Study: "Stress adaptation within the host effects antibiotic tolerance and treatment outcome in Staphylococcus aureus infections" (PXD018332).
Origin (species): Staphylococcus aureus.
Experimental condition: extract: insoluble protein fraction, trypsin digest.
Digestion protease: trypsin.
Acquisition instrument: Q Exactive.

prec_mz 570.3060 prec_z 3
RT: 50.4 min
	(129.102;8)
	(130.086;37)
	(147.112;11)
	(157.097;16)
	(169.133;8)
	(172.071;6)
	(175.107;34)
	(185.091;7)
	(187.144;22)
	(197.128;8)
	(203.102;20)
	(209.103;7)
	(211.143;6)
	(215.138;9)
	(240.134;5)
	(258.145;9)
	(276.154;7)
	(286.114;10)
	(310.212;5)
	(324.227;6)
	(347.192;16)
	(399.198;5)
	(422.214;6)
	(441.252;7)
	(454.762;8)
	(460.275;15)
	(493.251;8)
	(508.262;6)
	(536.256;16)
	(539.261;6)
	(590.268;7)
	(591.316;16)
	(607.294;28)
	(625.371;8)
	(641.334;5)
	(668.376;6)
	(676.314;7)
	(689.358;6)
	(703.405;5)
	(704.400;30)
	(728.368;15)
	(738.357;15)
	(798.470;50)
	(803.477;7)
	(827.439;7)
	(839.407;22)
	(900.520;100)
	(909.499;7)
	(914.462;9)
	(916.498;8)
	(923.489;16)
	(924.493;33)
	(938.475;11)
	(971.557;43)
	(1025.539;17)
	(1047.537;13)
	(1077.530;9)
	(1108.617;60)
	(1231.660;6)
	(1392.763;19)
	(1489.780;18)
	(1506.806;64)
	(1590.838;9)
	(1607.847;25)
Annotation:
- 147.112: y(1)
- 276.154: y(2)
- 347.192: y(3)
- 460.275: y(4)
- 591.316: y(5)
- 704.400: y(6)
- 900.520: y(8)
- 971.557: y(9)
- 1108.617: y(10)
- 668.376: y(12)(2+)
- 1392.763: y(13)
- 1506.806: y(14)
- 1607.847: y(15)
- 203.102: b(2)
- 738.357: b(7)
- 129.102: y(1)-18
- 130.086: y(1)-17
- 258.145: y(2)-18
- 1489.780: y(14)-17
- 1590.838: y(15)-17
- 185.091: b(2)-18
- 175.107: a(2)
- 169.133: internal-PV-28
- 172.071: internal-NG
- 197.128: internal-PV
- 209.103: internal-HA
- 286.114: internal-NGN
- 310.212: internal-PVL
- 399.198: internal-NGNI
- 422.214: internal-GNIH
- 441.252: internal-PVLM
- 625.371: internal-PVLMLA
Candidate sequences:
1) TTNGNIHAPVLMLAEK (prob. 0.99)
Formula: C74H125N21O23S; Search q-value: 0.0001; Protein's organism: Staphylococcus aureus